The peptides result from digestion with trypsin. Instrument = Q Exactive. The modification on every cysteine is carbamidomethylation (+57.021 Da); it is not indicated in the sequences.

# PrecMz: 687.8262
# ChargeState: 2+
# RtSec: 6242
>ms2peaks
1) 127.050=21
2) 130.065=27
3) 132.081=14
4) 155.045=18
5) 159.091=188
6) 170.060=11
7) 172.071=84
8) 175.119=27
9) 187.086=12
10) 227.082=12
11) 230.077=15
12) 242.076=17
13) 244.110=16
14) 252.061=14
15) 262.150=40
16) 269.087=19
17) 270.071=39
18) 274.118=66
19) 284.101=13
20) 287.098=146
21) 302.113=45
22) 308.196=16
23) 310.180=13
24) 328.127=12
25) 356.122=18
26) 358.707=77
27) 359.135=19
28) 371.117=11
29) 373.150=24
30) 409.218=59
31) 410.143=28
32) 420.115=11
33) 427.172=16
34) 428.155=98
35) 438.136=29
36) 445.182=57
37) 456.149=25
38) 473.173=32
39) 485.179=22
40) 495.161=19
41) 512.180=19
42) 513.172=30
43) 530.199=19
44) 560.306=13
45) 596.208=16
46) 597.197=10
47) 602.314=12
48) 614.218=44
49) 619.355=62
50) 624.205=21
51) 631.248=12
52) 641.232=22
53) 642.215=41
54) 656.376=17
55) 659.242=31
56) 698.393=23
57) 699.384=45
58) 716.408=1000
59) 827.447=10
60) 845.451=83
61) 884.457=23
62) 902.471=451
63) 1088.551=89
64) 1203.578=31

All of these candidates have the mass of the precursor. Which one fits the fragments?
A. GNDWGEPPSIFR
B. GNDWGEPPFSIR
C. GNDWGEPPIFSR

Pick C, GNDWGEPPIFSR.

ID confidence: 0.99
Fragment matches:
* 175.119 = y1
* 262.150 = y2
* 409.218 = y3
* 619.355 = y5
* 716.408 = y6
* 358.707 = y6(2+)
* 845.451 = y7
* 902.471 = y8
* 1088.551 = y9
* 1203.578 = y10
* 172.071 = b2
* 287.098 = b3
* 473.173 = b4
* 530.199 = b5
* 659.242 = b6
* 698.393 = y6-18
* 699.384 = y6-17
* 827.447 = y7-18
* 884.457 = y8-18
* 155.045 = b2-17
* 269.087 = b3-18
* 270.071 = b3-17
* 456.149 = b4-17
* 513.172 = b5-17
* 641.232 = b6-18
* 642.215 = b6-17
* 445.182 = a4
* 631.248 = a6
* 230.077 = ND internal
* 244.110 = WG internal
* 274.118 = DW-28 internal
* 302.113 = DW internal
* 308.196 = PPI internal
* 359.135 = DWG internal
* 373.150 = WGE internal
* 159.091 = imm(W)